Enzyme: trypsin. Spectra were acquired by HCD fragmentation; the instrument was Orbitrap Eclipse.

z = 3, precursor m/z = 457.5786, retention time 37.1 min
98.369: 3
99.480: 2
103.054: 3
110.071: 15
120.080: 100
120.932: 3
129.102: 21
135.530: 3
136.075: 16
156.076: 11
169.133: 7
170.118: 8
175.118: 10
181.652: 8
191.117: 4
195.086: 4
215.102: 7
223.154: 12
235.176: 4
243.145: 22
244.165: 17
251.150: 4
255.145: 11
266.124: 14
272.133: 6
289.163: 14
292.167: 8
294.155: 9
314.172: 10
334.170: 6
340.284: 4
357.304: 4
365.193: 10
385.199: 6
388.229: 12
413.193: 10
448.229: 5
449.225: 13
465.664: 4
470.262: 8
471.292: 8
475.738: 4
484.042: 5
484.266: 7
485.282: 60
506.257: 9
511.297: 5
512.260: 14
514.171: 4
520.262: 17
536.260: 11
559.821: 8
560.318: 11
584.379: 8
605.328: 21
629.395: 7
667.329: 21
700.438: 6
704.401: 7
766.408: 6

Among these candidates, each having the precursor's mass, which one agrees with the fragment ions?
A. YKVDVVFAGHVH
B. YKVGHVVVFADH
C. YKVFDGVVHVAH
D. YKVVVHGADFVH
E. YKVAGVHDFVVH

Answer: A, YKVDVVFAGHVH.

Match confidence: 99%
Identified fragments: {"156.076": "y(1) +H", "255.145": "y(2) +V", "449.225": "y(4) +GH", "520.262": "y(5) +A", "667.329": "y(6) +F", "334.170": "y(6)²⁺", "292.167": "b(2) +YK", "506.257": "b(4) +VD", "605.328": "b(5) +V", "704.401": "b(6) +V", "266.124": "AGH internal", "294.155": "GHV internal", "314.172": "VDV internal", "365.193": "AGHV internal", "413.193": "FAGH internal", "110.071": "immonium H", "120.080": "immonium F", "136.075": "immonium Y"}